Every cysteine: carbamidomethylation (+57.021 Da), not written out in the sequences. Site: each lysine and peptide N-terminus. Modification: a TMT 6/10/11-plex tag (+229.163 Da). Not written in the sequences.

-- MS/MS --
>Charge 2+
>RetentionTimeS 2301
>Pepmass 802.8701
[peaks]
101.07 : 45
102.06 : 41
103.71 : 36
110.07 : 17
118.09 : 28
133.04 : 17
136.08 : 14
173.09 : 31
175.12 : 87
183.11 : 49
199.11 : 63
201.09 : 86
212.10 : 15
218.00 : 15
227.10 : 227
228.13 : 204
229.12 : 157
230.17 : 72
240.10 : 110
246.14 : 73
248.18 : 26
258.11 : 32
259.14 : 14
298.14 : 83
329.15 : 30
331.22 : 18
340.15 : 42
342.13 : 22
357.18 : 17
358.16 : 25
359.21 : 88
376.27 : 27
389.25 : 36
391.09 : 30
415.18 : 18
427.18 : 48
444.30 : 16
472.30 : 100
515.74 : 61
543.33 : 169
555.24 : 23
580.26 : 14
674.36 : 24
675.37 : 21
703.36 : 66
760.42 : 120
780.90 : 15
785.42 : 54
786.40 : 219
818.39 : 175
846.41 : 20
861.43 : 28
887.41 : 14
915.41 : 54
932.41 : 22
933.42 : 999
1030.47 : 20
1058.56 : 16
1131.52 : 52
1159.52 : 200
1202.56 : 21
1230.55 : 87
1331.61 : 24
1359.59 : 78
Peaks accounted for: 118.09 -> y1 +V, 246.14 -> y2 +Q, 359.21 -> b1 +E, 472.30 -> b2 +L, 543.33 -> b3 +A, 703.36 -> b4 +C, 818.39 -> b5 +D, 933.42 -> b6 +D, 1030.47 -> b7 +P, 1159.52 -> b8 +E, 1230.55 -> b9 +A, 1359.59 -> b10 +E, 228.13 -> y2-H2O, 229.12 -> y2-NH3, 357.18 -> y3-H2O, 358.16 -> y3-NH3, 915.41 -> b6-H2O, 331.22 -> a1, 444.30 -> a2, 675.37 -> a4, 1131.52 -> a8, 1202.56 -> a9, 1331.61 -> a10, 173.09 -> EA-CO internal, 199.11 -> PE-CO internal, 201.09 -> EA internal, 227.10 -> PE internal, 240.10 -> EQ-H2O internal, 258.11 -> EQ internal, 298.14 -> PEA internal, 329.15 -> AEQ internal, 342.13 -> DPE internal, 391.09 -> CDD internal, 427.18 -> PEAE internal, 555.24 -> PEAEQ internal, 101.07 -> Imm-Q, 102.06 -> Imm-E, 133.04 -> Imm-C(cam), 230.17 -> cleaved tag
First choice: ELACDDPEAEQV
How sure: 0.99
Alternatives: none in contention
PTMs: only the fixed ones
Formula: C63[13C]4H106N15[15N]O27S
Precursor mass error: +1.1 ppm
Explained intensity: 78%
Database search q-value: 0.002
Source protein: Alpha-2-HS-glycoprotein (Ahsg, P29699)
Residues: 29-40
Species: Mus musculus
Precursor neutral mass: 1603.726 Da
Termini: one end was not made by the enzyme
Order taken from the database: none

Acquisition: The sample was prepared from Mus musculus. The sample: strain: NOD; fraction: HiRIEF fraction 01. Proteins were cut into peptides with trypsin. Run on Q Exactive HF, fragmented with HCD.